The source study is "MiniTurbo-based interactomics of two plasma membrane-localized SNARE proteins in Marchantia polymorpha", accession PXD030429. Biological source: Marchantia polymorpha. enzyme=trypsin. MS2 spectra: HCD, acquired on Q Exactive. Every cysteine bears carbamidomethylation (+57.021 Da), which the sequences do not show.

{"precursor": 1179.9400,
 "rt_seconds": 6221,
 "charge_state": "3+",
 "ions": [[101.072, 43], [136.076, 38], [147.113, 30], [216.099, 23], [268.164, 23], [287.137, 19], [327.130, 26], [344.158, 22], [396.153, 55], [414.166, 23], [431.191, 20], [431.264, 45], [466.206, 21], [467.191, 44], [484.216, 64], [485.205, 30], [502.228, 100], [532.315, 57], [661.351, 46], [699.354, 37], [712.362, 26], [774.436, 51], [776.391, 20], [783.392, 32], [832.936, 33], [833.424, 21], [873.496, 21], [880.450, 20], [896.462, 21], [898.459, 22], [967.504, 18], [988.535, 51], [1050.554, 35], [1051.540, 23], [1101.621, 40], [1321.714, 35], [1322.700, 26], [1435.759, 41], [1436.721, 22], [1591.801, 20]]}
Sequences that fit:
1. QSQSAPLSVEEQIATIYTGVNGYLDVLETGQVK (prob. 99%)
Modified residues: none
Elemental formula: C155H249N39O55
Calculated monoisotopic mass: 3536.7886 Da
Mass error: +2.7 ppm
Intensity explained: 66%
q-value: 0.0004
Interpreted peaks: {"a(1)": 101.072, "imm. Y": 136.076, "y(1)": 147.113, "b(2)": 216.099, "internal QSA": 287.137, "b(3)-NH3": 327.130, "b(3)": 344.158, "b(4)-NH3": 414.166, "b(4)": 431.191, "y(4)": 431.264, "b(5)-H2O": 484.216, "b(5)-NH3": 485.205, "b(5)": 502.228, "y(5)": 532.315, "y(6)": 661.351, "b(7)": 712.362, "y(7)": 774.436, "y(8)": 873.496, "b(9)-H2O": 880.450, "b(9)": 898.459, "y(9)": 988.535, "y(10)": 1101.621, "y(12)": 1321.714, "y(13)": 1435.759}